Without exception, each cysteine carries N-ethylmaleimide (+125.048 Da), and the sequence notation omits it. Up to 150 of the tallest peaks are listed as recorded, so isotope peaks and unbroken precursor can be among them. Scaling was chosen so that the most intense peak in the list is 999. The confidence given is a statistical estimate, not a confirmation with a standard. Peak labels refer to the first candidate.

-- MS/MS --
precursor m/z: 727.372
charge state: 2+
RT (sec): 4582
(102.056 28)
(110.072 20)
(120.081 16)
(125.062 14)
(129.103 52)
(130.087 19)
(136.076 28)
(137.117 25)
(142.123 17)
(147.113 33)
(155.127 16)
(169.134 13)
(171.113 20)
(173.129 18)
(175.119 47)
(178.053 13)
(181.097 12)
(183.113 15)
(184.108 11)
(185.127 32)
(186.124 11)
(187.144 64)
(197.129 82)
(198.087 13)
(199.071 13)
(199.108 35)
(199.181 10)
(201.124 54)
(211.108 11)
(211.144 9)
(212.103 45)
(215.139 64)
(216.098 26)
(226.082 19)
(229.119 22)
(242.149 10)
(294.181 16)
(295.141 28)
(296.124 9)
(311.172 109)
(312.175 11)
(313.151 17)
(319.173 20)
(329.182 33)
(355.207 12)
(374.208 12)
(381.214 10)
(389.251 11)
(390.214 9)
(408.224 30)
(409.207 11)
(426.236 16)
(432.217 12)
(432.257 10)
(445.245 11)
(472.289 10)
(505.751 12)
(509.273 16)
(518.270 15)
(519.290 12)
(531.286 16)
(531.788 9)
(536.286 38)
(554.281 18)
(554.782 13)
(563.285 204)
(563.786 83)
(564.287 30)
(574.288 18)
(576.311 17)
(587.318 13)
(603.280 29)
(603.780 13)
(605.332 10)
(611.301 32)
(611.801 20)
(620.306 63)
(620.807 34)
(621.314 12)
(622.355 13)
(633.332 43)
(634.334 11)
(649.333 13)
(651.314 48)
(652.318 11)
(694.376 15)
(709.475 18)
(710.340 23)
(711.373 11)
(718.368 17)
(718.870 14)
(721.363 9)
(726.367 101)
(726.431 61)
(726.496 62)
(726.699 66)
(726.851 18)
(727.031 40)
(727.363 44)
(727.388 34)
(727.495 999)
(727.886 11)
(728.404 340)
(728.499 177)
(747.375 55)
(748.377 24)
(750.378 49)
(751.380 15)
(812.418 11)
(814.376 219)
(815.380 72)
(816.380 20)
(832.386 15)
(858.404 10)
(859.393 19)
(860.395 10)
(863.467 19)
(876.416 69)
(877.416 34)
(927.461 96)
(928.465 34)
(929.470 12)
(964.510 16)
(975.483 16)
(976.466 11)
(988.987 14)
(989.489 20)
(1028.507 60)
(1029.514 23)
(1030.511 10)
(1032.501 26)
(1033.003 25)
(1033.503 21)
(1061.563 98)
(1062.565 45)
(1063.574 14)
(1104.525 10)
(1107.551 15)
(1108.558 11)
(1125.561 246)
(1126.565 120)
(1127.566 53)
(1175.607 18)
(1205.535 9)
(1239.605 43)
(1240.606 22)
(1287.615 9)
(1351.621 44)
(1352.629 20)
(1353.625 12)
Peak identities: Imm-Y = 136.076 | internal PT-CO = 171.113 | y(1) = 175.119 | internal PT-H2O = 181.097 | internal NP-CO = 184.108 | a(2) = 187.144 | b(2)-H2O = 197.129 | internal TN-H2O = 198.087 | internal PT = 199.108 | internal NP = 212.103 | b(2) = 215.139 | internal TN = 216.098 | internal TNP-H2O = 295.141 | b(3)-H2O = 311.172 | b(3)-H2O isotope = 312.175 | internal TNP = 313.151 | b(3) = 329.182 | y(3) = 389.251 | b(4)-H2O = 408.224 | b(4)-NH3 = 409.207 | b(4) = 426.236 | y(4)-CH4SO = 472.289 | y(8)-H2O++ = 505.751 | b(5)-H2O = 509.273 | y(9)-CH4SO++ = 531.286 | y(9)-CH4SO++ isotope = 531.788 | y(4) = 536.286 | y(9)-H2O++ = 554.281 | y(9)-H2O++ isotope = 554.782 | y(9)++ = 563.285 | y(9)++ isotope = 563.786 | y(9)++ 2nd isotope = 564.287 | y(5)-CH4SO = 587.318 | y(10)-H2O++ = 611.301 | y(10)-H2O++ isotope = 611.801 | y(10)++ = 620.306 | y(10)++ isotope = 620.807 | y(10)++ 2nd isotope = 621.314 | b(6)-H2O = 622.355 | y(5) = 651.314 | y(5) isotope = 652.318 | precursor-H2O++ = 718.368 | precursor-H2O++ isotope = 718.870 | y(6)-CH4SO = 750.378 | y(6)-CH4SO isotope = 751.380 | y(6) = 814.376 | y(6) isotope = 815.380 | y(6) 2nd isotope = 816.380 | y(7)-CH4SO = 863.467 | y(7) = 927.461 | y(7) isotope = 928.465 | y(7) 2nd isotope = 929.470 | y(8)-CH4SO = 964.510 | y(8) = 1028.507 | y(8) isotope = 1029.514 | y(8) 2nd isotope = 1030.511 | y(9)-CH4SO = 1061.563 | y(9)-CH4SO isotope = 1062.565 | y(9)-CH4SO 2nd isotope = 1063.574 | y(9)-H2O = 1107.551 | y(9)-H2O isotope = 1108.558 | y(9) = 1125.561 | y(9) isotope = 1126.565 | y(9) 2nd isotope = 1127.566 | y(10)-CH4SO = 1175.607 | y(10) = 1239.605 | y(10) isotope = 1240.606
First choice: LTNPTIYDM(+15.99)TIR (0.99)
Molecular formula: C63H104N16O21S
Intensity explained: 46%
Backbone bonds with an ion: 9 of 11
Protein's organism: Drosophila melanogaster

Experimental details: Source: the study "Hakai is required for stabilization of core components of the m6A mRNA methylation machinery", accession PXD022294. The origin of the sample is Drosophila melanogaster. The sample: strain: S2R+; material: cells; silac mix: Hakai knockdown (heavy) vs lacZ control knockdown (light), forward. Digestion was done with trypsin. The measurements used Q Exactive Plus as the mass spectrometer and HCD for fragmentation.